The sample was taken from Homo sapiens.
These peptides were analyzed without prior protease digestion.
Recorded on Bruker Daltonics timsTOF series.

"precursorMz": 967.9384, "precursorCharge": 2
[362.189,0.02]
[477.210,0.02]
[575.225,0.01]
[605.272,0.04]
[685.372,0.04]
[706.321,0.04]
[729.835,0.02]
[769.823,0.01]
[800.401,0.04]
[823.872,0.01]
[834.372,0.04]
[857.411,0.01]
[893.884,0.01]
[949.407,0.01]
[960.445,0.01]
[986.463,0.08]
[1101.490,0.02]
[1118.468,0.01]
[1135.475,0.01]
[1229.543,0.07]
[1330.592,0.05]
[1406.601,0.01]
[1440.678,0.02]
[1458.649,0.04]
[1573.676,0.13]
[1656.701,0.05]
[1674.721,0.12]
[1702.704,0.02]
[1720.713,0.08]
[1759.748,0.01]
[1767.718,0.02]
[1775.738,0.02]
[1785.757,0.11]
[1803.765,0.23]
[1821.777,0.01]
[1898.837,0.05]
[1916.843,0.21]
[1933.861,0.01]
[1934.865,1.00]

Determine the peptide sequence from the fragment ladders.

At charge 2+, a precursor m/z of 967.9384 gives a neutral mass of 1933.862 Da.

Here is the y series, read from the C-terminus and starting from water plus a proton (19.018):
y 362.189: +343.171 = a gap of unknown composition
y 477.210: +115.021 = D
y 605.272: +128.062 = Q
y 706.321: +101.049 = T
y 834.372: +128.051 = Q
y 949.407: +115.035 = D
y 1135.475: +186.068 = a gap that fits W, or A + D, or E + G (order open)
y 1406.601: +271.126 = a gap that fits D + R (order open)
y 1821.777: +415.176 = a gap of unknown composition
Between the last y ion and the whole peptide (MH+): 113.09 = L/I

b series, N-terminal end first, starting from the mass of a proton (1.007):
b 685.372: +684.365 = a gap of unknown composition
b 800.401: +115.029 = D
b 857.411: +57.010 = G
b 986.463: +129.052 = E
b 1101.490: +115.027 = D
b 1229.543: +128.053 = Q
b 1330.592: +101.049 = T
b 1458.649: +128.057 = Q
b 1573.676: +115.027 = D
b 1674.721: +101.045 = T
b 1803.765: +129.044 = E
Whole peptide (MH+, less water) minus the last b ion: 113.09 = L/I

Across the two ladders, b 685.372 to the complement of y 1406.601: 156.10 = R

Result: L[415.176 Da]RDGEDQTQDTEL, incomplete where a mass is shown. Mass does not tell L from I, so L stands for either.

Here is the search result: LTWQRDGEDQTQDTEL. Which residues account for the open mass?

TWQ accounts for the 415.176 gap (calc. 415.186).
The whole peptide comes to 1933.865 Da, against 1933.862 measured.

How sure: 0.99
Ion assignments:
| m/z | ion |
|---|---|
| 362.189 | y3 |
| 477.210 | y4 |
| 605.272 | y5 |
| 685.372 | b5 |
| 706.321 | y6 |
| 729.835 | b12^2+ |
| 800.401 | b6 |
| 834.372 | y7 |
| 857.411 | b7 |
| 893.884 | b15-17^2+ |
| 949.407 | y8 |
| 986.463 | b8 |
| 1101.490 | b9 |
| 1135.475 | y10 |
| 1229.543 | b10 |
| 1330.592 | b11 |
| 1406.601 | y12 |
| 1458.649 | b12 |
| 1573.676 | b13 |
| 1656.701 | b14-18 |
| 1674.721 | b14 |
| 1702.704 | y14-18 |
| 1720.713 | y14 |
| 1785.757 | b15-18 |
| 1803.765 | b15 |
| 1821.777 | y15 |
| 1934.865 | precursor |